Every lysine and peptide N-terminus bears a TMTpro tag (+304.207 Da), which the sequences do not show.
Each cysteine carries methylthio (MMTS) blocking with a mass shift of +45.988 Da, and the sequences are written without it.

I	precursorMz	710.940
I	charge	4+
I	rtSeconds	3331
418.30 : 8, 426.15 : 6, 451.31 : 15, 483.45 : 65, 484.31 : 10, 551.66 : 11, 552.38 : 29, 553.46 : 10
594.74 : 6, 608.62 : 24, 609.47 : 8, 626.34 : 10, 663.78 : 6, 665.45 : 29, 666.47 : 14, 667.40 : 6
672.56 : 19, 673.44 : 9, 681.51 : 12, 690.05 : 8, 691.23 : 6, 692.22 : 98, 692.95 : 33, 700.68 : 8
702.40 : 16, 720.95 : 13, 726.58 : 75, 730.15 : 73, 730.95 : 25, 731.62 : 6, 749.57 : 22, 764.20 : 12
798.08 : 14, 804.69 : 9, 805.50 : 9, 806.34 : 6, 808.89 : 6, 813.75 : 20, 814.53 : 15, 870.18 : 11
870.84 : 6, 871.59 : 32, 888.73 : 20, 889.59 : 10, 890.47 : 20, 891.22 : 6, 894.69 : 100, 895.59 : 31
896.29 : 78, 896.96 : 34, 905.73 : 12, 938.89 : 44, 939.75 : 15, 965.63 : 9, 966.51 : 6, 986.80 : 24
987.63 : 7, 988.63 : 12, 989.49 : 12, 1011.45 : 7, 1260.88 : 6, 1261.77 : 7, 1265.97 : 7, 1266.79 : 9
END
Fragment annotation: 451.31 -> y1 +K | 552.38 -> y2 +T | 665.45 -> y3 +L | 692.22 -> y7^2 | 813.75 -> y9^2 +QN(+0.98) | 870.18 -> y10^2 +I | 938.89 -> y11^2 +H | 626.34 -> y11^3 | 418.30 -> b1 +I | 965.63 -> b3 +KD | 483.45 -> b3^2 | 608.62 -> b5^2 +HI | 672.56 -> b6^2 +Q | 730.15 -> b7^2 +N(+0.98) | 726.58 -> b11^3 | 720.95 -> b7-H2O^2 | 749.57 -> y8^2 or b8-H2O^2 | 553.46 -> y2 iso1 | 666.47 -> y3 iso1 | 966.51 -> b3 iso1
Best candidate: IKDHIQN(+0.98)GKLDLTK
How sure: fairly high
Modifications: deamidation on N7
Formula: C103[13C]28H222N24[15N]8O35
Explained intensity: 46%
Bond coverage: 9 of 13
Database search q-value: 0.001

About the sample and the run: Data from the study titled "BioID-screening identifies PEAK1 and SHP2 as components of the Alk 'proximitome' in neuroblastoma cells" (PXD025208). Organism: Homo sapiens. Sample details: strain: neuroblastoma cell line expressing inducible ALK-BirA*; material: cells; extract: streptavidin pull-down of biotinylated proteins. Proteolysis was carried out with trypsin. The spectra come from Orbitrap Fusion Lumos, and fragmentation was by CID. MS2 resolution: low (0.5 m/z tolerance).